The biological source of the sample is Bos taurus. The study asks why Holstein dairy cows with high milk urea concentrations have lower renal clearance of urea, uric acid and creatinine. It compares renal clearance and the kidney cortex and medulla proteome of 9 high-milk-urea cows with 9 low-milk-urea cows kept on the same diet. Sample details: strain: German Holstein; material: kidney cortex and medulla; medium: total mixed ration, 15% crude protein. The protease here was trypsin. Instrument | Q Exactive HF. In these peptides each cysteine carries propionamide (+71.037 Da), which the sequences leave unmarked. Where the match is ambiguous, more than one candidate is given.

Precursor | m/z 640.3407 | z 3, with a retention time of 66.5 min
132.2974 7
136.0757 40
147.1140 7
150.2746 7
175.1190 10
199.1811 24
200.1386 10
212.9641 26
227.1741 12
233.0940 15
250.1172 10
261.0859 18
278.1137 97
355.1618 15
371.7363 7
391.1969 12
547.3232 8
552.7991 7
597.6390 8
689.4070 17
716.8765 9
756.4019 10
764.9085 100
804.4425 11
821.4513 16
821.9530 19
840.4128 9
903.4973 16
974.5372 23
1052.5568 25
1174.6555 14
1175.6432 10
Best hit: YNLPGAESLAVDWVTRK
Estimated probability: 99%
Intensity explained: 69%
Bond coverage: 8 of 16
Protein: Low-density lipoprotein receptor-related protein 2 (LRP2, F1N6H1)
Taxon: Bos taurus
Observed mass: 1918.000 Da
Stretches of unproven order: Y1-N2, P4-E7, S8-L9, W13-R16
Explained peaks: 147.1140 y1 | 689.4070 y5 | 804.4425 y6 | 903.4973 y7 | 974.5372 y8 | 1174.6555 y10 | 764.9085 y14++ | 821.4513 y15++ | 278.1137 b2 | 391.1969 b3 | 756.4019 y14-NH3++ | 261.0859 b2-NH3 | 250.1172 a2 | 355.1618 PGAE internal | 136.0757 Y immonium | 821.9530 y15++ iso1